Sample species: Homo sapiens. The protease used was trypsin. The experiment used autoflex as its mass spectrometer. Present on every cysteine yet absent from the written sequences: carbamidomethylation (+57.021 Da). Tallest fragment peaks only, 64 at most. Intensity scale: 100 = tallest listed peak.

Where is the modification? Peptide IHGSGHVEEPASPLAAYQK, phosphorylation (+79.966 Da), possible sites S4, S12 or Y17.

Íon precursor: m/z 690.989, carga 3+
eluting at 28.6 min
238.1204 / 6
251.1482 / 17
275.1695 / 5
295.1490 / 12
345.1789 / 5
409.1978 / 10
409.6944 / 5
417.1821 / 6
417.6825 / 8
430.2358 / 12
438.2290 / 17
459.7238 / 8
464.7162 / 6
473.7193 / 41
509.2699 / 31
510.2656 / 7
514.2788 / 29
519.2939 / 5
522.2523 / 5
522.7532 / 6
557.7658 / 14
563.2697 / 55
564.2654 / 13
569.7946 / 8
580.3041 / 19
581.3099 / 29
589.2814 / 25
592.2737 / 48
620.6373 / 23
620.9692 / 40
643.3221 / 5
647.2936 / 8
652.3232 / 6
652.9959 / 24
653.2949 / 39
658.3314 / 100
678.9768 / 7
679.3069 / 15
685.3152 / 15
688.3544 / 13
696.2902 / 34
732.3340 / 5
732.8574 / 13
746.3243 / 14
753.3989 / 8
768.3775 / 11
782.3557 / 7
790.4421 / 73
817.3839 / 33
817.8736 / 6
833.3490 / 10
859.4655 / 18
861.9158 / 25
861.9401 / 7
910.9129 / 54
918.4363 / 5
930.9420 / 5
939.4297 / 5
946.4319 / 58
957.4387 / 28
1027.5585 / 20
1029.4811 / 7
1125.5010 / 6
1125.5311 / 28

So it is S12: IHGSGHVEEPAS(ph)PLAAYQK. Ion(s) y(4) at 509.2699, y(5) at 580.3041 and y(7) at 790.4421: match for S12, no match for Y17. For b(9)(2+) at 473.7193, y(10)(2+) at 563.2697 and b(9) at 946.4319, S12 gives a match and placement on S4 gives none.

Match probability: 99%
Ion assignments: 251.1482 -> b(2), 275.1695 -> y(2), 295.1490 -> b(6)(2+), 409.1978 -> b(8)(2+), 430.2358 -> y(8)-98(2+), 438.2290 -> y(3), 464.7162 -> b(9)-18(2+), 473.7193 -> b(9)(2+), 509.2699 -> y(4), 514.2788 -> y(10)-98(2+), 522.2523 -> b(10)(2+), 522.7532 -> b(10)(2+) iso1, 557.7658 -> b(11)(2+), 563.2697 -> y(10)(2+), 580.3041 -> y(5), 589.2814 -> b(6), 592.2737 -> b(12)-98(2+), 643.3221 -> y(12)-98(2+), 653.2949 -> y(18)(3+), 658.3314 -> precursor-98(3+), 685.3152 -> precursor-17(3+), 688.3544 -> b(7), 732.8574 -> b(15)-98(2+), 746.3243 -> b(14)(2+), 768.3775 -> b(16)-98(2+), 790.4421 -> y(7), 817.3839 -> b(8), 859.4655 -> y(8)-98, 861.9158 -> y(17)-98(2+), 910.9129 -> y(17)(2+), 918.4363 -> a(9), 939.4297 -> y(8)-18, 946.4319 -> b(9), 957.4387 -> y(8), 1027.5585 -> y(10)-98, 1125.5311 -> y(10)